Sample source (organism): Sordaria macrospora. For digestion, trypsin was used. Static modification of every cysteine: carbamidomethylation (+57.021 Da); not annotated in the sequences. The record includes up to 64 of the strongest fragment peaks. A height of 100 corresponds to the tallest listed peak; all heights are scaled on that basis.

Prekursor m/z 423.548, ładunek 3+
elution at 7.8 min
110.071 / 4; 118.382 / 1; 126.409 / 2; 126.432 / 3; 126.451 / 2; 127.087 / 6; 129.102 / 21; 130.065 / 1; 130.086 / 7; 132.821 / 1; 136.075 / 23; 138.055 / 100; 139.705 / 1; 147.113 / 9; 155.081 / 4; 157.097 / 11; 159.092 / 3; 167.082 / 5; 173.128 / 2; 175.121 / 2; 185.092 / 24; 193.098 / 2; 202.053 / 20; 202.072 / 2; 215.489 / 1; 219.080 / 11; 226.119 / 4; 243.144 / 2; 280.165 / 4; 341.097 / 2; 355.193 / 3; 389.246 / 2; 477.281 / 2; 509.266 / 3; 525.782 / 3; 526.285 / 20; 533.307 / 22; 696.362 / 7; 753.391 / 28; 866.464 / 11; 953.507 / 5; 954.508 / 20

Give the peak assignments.
147.113 y1 +K | 389.246 y3 +NK | 533.307 y5 +GS | 696.362 y6 +Y | 753.391 y7 +G | 866.464 y8 +I | 953.507 y9 +S | 525.782 y10++ +P | 219.080 b2 +AM(ox) | 129.102 y1-H2O | 130.086 y1-NH3 | 155.081 b2-CH4SO | 136.075 imm(Y)

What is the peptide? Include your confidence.
AM(ox)PSIGYGSNKK
Conf.: secure, 99%

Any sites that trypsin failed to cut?
Uncut after K11; total 1.